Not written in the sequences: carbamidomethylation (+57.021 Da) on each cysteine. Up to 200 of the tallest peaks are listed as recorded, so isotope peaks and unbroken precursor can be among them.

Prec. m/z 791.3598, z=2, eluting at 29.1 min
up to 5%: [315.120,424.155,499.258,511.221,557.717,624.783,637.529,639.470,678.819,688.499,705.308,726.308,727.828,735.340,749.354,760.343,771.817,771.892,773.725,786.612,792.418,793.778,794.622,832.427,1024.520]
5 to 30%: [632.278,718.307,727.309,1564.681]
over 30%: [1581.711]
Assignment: ISM(ox)DELINQMDEK - about even
Neutral mass: 1580.705 Da
Annotation: 705.31 b6+, 632.28 y5-H2O+, 726.31 y12-NH3++, 1581.71 precursor+

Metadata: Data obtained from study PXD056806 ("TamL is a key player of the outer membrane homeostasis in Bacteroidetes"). Origin (species): Flavobacterium johnsoniae. Recorded for this sample: medium: CYE medium. Protease for the digest: trypsin. The measurements were made on timsTOF Pro.